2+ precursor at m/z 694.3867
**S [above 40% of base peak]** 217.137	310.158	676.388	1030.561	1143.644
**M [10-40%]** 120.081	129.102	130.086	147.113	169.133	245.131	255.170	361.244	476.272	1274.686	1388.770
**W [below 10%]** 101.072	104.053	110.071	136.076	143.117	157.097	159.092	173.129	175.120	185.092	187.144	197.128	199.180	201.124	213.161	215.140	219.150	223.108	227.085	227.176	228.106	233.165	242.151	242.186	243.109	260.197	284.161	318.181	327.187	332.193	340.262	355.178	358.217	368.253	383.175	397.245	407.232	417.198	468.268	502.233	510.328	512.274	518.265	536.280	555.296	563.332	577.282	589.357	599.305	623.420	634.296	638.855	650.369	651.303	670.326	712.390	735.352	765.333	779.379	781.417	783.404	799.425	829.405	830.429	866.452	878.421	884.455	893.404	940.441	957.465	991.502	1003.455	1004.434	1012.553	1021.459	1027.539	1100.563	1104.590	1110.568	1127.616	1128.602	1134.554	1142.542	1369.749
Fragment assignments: imm(M) = 104.053; y1-H2O = 129.102; y1-NH3 = 130.086; y1 = 147.113; int. SL-CO = 173.129; int. TI-CO = 187.144; int. TI-H2O = 197.128; int. SL = 201.124; int. TI = 215.140; a2 = 217.137; y2-H2O = 242.186; b2 = 245.131; y2 = 260.197; b3 = 358.217; y3 = 361.244; int. SLDT = 417.198; int. LK[+226.0776] = 468.268; y4 = 476.272; int. LK[+226.0776]S = 555.296; y5 = 589.357; int. MLK[+226.0776] = 599.305; int. K[+226.0776]SLD = 670.326; y6 = 676.388; b4 = 712.390; b5-H2O = 781.417; b5 = 799.425; y7-H2O = 1012.553; b7 = 1027.539; y7 = 1030.561; b8-H2O = 1110.568; y8 = 1143.644; y9 = 1274.686
What it could be:
#1 LMLK[+226.0776]SLDTIK	0.90
Mods: biotinylation on K4 | Formula: C62H110N14O17S2 | Theoretical neutral mass: 1386.7615 Da | Intensity explained: 59% | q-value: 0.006

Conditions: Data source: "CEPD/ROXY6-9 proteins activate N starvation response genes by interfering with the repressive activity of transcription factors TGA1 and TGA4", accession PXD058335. Source species: Arabidopsis thaliana. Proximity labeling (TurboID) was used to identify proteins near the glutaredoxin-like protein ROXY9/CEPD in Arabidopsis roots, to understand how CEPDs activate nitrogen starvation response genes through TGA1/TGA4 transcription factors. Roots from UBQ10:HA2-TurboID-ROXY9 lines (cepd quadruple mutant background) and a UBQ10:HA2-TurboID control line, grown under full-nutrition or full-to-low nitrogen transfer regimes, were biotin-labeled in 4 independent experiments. Sample details: strain: Col-0; material: root; treatment: biotin 150 µM, 1 h; extract: streptavidin pull-down of biotinylated proteins. Enzyme used for proteolysis: trypsin. Acquisition instrument: Q Exactive HF. Fragment m/z values are singly charged equivalents where a charge could be assigned, and as recorded otherwise.